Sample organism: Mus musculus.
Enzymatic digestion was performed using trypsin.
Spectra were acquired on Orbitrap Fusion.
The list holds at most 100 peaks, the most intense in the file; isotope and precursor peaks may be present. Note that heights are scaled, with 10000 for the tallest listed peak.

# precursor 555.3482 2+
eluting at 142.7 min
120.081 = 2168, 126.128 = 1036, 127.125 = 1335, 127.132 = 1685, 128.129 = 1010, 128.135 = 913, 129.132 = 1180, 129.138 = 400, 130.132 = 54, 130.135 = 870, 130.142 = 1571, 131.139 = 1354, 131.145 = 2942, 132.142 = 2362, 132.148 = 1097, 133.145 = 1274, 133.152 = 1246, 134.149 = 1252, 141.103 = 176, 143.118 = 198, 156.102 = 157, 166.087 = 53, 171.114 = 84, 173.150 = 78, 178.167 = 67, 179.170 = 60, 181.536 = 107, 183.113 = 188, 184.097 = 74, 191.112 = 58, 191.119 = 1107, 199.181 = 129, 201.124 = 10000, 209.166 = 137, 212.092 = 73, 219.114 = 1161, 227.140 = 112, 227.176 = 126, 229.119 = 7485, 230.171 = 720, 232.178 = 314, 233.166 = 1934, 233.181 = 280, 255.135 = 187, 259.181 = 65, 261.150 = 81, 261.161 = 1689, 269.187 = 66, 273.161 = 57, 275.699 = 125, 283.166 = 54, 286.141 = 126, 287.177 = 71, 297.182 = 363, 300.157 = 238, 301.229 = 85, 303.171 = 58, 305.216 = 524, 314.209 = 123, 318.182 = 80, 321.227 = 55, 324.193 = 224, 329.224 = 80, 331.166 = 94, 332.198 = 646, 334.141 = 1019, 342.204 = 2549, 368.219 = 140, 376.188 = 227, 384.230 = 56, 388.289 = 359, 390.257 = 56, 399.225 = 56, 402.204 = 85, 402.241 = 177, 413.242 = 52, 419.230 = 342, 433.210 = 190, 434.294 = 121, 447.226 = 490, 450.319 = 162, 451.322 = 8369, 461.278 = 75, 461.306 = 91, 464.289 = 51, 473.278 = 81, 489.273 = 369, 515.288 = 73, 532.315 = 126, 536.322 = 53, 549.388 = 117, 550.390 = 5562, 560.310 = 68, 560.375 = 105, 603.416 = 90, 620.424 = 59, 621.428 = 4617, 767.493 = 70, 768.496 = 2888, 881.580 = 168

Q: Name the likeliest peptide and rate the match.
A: DIIFAVK(tmtpro)
Reliability: 98%
Close rivals: none

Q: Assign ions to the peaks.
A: 120.081 [imm(F)], 126.128 [tag reporter], 127.125 [tag reporter], 127.132 [tag reporter], 128.129 [tag reporter], 128.135 [tag reporter], 129.132 [tag reporter], 129.138 [tag reporter], 130.132 [tag reporter], 130.135 [tag reporter], 130.142 [tag reporter], 131.139 [tag reporter], 131.145 [tag reporter], 132.142 [tag reporter], 132.148 [tag reporter], 133.145 [tag reporter], 133.152 [tag reporter], 134.149 [tag reporter], 143.118 [internal-AV-CO], 171.114 [internal-AV], 191.119 [internal-FA-CO], 199.181 [internal-II-CO], 201.124 [a2], 219.114 [internal-FA], 227.176 [internal-II], 229.119 [b2], 233.166 [internal-IF-CO], 261.161 [internal-IF], 305.216 [tag ion], 314.209 [a3], 318.182 [internal-FAV], 324.193 [b3-H2O], 332.198 [internal-IFA], 342.204 [b3], 434.294 [y1-NH3], 451.322 [y1], 461.278 [a4], 489.273 [b4], 532.315 [a5], 550.390 [y2], 560.310 [b5], 603.416 [y3-H2O], 621.428 [y3], 768.496 [y4], 881.580 [y5]

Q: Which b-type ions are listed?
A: b2, b3, b4 and b5.

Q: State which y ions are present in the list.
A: y1, y2, y3, y4 and y5.

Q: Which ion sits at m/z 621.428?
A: The peak at m/z 621.428 comes from y3, that is, the last 3 residues (AVK), charge 1+.

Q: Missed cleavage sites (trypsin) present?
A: No site was missed.